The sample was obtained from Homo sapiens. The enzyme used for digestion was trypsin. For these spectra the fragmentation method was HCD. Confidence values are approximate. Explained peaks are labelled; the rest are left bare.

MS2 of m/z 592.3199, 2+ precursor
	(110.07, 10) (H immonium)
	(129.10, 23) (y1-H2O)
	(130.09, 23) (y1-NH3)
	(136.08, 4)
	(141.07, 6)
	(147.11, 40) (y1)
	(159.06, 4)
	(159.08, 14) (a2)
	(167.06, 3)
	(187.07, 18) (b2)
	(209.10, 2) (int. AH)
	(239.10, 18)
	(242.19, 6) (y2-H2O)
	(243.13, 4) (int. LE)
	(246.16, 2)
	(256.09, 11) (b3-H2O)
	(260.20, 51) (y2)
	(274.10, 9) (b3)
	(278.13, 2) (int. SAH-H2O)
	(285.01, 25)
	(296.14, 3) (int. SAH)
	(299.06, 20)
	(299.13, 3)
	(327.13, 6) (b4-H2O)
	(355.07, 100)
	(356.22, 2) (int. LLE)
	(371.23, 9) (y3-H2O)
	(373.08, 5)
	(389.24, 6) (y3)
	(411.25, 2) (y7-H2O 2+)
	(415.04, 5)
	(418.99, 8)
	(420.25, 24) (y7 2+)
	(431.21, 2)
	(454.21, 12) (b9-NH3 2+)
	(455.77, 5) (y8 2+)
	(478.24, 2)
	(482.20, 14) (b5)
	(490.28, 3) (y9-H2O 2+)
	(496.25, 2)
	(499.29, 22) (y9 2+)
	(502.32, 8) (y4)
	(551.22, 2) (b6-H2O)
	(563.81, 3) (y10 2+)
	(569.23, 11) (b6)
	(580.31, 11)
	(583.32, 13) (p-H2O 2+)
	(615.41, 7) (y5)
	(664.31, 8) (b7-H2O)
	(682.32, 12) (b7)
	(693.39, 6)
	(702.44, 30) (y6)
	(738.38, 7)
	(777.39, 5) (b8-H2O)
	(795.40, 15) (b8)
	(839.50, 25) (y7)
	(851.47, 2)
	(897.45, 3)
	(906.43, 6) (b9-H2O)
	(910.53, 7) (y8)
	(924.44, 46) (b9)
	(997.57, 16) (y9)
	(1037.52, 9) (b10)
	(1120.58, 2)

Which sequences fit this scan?
  GQ(deam)SAHSLLEIK - 99%

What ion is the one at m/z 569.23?
m/z 569.23 is labelled b6, which refers to the first 6 residues (GQSAHS), charge 1+.